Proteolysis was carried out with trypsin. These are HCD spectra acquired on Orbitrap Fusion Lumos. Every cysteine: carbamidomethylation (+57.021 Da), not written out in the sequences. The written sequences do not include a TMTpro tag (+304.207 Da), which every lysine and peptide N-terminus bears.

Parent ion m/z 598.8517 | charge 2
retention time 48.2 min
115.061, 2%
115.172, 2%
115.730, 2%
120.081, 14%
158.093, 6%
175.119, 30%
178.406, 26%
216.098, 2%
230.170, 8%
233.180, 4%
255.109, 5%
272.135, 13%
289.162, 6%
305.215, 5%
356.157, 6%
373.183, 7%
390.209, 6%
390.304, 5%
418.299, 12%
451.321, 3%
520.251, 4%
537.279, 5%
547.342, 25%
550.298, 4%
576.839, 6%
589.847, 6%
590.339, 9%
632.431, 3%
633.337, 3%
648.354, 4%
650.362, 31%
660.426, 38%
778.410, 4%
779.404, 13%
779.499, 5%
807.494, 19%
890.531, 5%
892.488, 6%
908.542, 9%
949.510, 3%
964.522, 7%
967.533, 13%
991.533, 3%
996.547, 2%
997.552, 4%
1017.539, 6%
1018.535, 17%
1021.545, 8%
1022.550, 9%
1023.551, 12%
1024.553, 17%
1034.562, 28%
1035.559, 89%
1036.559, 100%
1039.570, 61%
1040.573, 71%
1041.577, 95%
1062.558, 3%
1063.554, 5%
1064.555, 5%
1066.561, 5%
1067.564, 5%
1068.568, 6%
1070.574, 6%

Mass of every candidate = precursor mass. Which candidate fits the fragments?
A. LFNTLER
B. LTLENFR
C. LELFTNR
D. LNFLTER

LELFTNR, listed as C.

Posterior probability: 99%
Peak assignments:
* 175.119 = y1
* 289.162 = y2
* 390.209 = y3
* 537.279 = y4
* 650.362 = y5
* 779.404 = y6
* 418.299 = b1
* 547.342 = b2
* 660.426 = b3
* 807.494 = b4
* 908.542 = b5
* 158.093 = y1-NH3
* 272.135 = y2-NH3
* 373.183 = y3-NH3
* 520.251 = y4-NH3
* 633.337 = y5-NH3
* 890.531 = b5-H2O
* 390.304 = a1
* 632.431 = a3
* 779.499 = a4
* 589.847 = parent-H2O 2+
* 590.339 = parent-NH3 2+
* 120.081 = immonium F
* 305.215 = intact tag